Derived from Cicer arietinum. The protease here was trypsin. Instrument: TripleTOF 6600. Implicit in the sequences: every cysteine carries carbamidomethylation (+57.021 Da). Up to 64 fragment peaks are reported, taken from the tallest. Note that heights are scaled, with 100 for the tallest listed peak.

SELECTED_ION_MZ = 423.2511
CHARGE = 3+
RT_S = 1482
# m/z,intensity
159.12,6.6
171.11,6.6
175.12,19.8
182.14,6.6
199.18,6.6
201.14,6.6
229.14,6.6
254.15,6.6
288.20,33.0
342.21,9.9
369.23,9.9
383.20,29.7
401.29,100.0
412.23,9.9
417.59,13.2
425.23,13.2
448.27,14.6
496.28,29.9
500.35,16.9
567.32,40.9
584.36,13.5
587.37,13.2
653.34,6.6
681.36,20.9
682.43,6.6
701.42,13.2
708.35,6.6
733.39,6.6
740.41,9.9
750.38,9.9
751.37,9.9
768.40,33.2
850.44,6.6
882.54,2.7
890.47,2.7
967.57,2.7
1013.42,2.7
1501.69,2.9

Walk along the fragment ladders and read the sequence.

The neutral mass is 1266.731 Da for the 3+ precursor at m/z 423.2511.

y series (read from the C-terminus; start 19.018, water plus a proton):
y1 175.12: +156.10 = R
y2 288.20: +113.08 = L/I
y3 401.29: +113.09 = L/I
y4 500.35: +99.06 = V
y5 587.37: +87.02 = S
y6 701.42: +114.05 = N
From the final y ion to the whole peptide (MH+): 566.32 = an unassigned stretch

b ladder, read from the N-terminal end, beginning with a proton (1.007):
b ion 383.20: +382.19 = an unassigned stretch
b ion 496.28: +113.08 = L/I
b ion 567.32: +71.04 = A
b ion 681.36: +114.04 = N
b ion 768.40: +87.04 = S

So far the sequence reads [382.19]LANSVLLR, with masses in place of the unread parts. Each L may be isoleucine.

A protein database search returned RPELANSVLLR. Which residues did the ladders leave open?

RPE accounts for the 382.19 gap (calc. 382.196).
Calculated mass 1266.741 Da; observed 1266.731 Da.

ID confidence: good, 90%
Annotation: 175.12: y1 | 288.20: y2 | 401.29: y3 | 500.35: y4 | 587.37: y5 | 701.42: y6 | 383.20: b3 | 496.28: b4 | 567.32: b5 | 681.36: b6 | 768.40: b7 | 342.21: y6-H2O 2+ | 750.38: b7-H2O | 751.37: b7-NH3 | 850.44: b8-NH3 | 425.23: b8-H2O 2+ | 417.59: parent-NH3 3+